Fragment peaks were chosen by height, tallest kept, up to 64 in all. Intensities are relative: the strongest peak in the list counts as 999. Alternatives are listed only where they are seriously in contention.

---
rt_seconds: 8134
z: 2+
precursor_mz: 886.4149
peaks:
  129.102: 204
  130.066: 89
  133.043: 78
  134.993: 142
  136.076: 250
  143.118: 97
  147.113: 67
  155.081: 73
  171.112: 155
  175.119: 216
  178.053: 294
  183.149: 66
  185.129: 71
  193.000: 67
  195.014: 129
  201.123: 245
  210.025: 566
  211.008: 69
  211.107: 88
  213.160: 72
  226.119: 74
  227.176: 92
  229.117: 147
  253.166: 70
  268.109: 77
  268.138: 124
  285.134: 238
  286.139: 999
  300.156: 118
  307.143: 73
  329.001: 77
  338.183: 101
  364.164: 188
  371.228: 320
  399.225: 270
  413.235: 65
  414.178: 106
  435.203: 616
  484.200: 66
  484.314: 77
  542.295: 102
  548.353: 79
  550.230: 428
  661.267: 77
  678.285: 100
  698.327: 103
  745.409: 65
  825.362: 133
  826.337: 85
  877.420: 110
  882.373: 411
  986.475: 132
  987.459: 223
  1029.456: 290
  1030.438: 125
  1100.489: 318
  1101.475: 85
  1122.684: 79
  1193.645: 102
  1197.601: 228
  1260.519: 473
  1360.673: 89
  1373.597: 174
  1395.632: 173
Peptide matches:
1. VADILC(cam)AFGFQN(deam)AGC(cam)K (prob. 0.99)
PTMs: carbamidomethylation on C6, deamidation on N12 and carbamidomethylation on C15
Molecular formula: C77H118N20O24S2
Theoretical neutral mass: 1770.8069 Da
Explained intensity: 56%
Cleavages seen: 14 of 15
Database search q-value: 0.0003
Protein: Uncharacterized protein (LtaPh_3618400, A0A640KW77)
Residues: 238-253
Neutral mass: 1770.815 Da
Ions assigned:
286.139	b3
435.203	y4
1260.519	y11
550.230	y5
882.373	y8
371.228	a4
1100.489	y10
1029.456	y9
399.225	b4
201.123	int(DI-CO)
129.102	y1-H2O
364.164	y3
1373.597	y12
171.112	b2
229.117	int(DI)
825.362	y7
300.156	int(ADI)
877.420	prec-H2O++
678.285	y6
143.118	a2
227.176	int(IL)
133.043	imm(C(cam))
661.267	y6-NH3
307.143	y2
147.113	y1

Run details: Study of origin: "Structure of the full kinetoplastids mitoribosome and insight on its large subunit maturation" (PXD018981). The study covers Leishmania tarentolae and Trypanosoma cruzi cruzi. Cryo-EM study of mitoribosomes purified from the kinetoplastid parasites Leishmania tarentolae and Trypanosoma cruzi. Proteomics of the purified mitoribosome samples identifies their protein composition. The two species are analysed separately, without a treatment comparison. The protease here was trypsin. How were the spectra acquired? On Q Exactive, using HCD.